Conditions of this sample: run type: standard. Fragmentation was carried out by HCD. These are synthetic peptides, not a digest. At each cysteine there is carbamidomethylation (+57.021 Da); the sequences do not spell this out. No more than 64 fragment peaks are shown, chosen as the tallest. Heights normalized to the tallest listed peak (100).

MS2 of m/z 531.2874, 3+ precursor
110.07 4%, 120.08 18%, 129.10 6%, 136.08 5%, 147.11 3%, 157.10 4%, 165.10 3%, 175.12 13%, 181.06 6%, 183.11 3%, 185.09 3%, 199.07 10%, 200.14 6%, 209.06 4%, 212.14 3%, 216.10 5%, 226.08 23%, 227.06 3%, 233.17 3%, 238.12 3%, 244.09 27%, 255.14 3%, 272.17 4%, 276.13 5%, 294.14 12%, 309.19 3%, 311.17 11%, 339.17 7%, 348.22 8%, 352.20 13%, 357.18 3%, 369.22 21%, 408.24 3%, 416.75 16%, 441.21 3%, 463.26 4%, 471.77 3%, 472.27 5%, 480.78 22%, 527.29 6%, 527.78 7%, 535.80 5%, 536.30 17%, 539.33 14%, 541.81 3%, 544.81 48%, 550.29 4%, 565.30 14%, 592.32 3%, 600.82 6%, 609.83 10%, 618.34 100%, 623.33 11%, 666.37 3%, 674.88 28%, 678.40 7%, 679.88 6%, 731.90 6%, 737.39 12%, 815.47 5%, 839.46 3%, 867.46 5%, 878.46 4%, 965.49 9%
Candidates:
#1 ENIFQQHRGLPPR (almost certain)
Modified residues: none
Molecular formula: C70H110N24O19
Error: +1.5 ppm
Matched intensity: 68%
Bond coverage: 11 of 12
Peak labels:
110.07 4% "Imm-H", 120.08 18% "Imm-F", 129.10 6% "none", 136.08 5% "none", 147.11 3% "none", 157.10 4% "none", 165.10 3% "none", 175.12 13% "y1", 181.06 6% "none", 183.11 3% "none", 185.09 3% "none", 199.07 10% "none", 200.14 6% "none", 209.06 4% "none", 212.14 3% "none", 216.10 5% "a2", 226.08 23% "b2-H2O", 227.06 3% "b2-NH3", 233.17 3% "none", 238.12 3% "none", 244.09 27% "b2", 255.14 3% "y2-NH3", 272.17 4% "y2", 276.13 5% "int. FQ", 294.14 12% "none", 309.19 3% "none", 311.17 11% "none", 339.17 7% "b3-H2O", 348.22 8% "y6++", 352.20 13% "y3-NH3", 357.18 3% "b3", 369.22 21% "y3", 408.24 3% "y7-NH3++", 416.75 16% "y7++", 441.21 3% "none", 463.26 4% "none", 471.77 3% "none", 472.27 5% "y8-NH3++", 480.78 22% "y8++", 527.29 6% "none", 527.78 7% "none", 535.80 5% "none", 536.30 17% "y9-NH3++", 539.33 14% "y5", 541.81 3% "none", 544.81 48% "y9++", 550.29 4% "none", 565.30 14% "none", 592.32 3% "none", 600.82 6% "none", 609.83 10% "y10-NH3++", 618.34 100% "y10++", 623.33 11% "none", 666.37 3% "y11-NH3++", 674.88 28% "y11++", 678.40 7% "none", 679.88 6% "none", 731.90 6% "y12++", 737.39 12% "none", 815.47 5% "y7-NH3", 839.46 3% "none", 867.46 5% "none", 878.46 4% "none", 965.49 9% "none"